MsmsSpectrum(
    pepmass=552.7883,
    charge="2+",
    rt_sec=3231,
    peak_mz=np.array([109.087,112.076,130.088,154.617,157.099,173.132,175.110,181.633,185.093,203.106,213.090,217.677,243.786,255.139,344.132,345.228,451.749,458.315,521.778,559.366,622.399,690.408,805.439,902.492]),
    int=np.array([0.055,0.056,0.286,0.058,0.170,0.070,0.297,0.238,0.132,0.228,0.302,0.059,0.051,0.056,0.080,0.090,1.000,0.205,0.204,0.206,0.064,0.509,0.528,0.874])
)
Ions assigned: 345.228 y3, 458.315 y4, 559.366 y5, 690.408 y6, 805.439 y7, 902.492 y8, 451.749 y8++, 203.106 b2, 185.093 b2-H2O, 175.110 a2, 213.090 internal PD, 344.132 internal PDM
Match: TTPDMTLAVR
Confidence in the match: 99%
Elemental formula: C46H81N13O16S
Theoretical neutral mass: 1103.5645 Da
Explained intensity: 76%
Bonds covered: 6 of 9
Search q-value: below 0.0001
Neutral mass: 1103.562 Da
Residues the ladder does not order: A8-R10

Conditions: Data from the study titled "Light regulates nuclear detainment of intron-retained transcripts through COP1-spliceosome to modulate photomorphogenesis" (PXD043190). Sampled organism(s): Arabidopsis thaliana. The sample: genotype: DCS2 overexpression (YFP tag); treatment: immunoprecipitation bait DCS2 (YFP tag). Peptides were produced with trypsin as the protease. Recorded with HCD fragmentation (instrument: Orbitrap Fusion).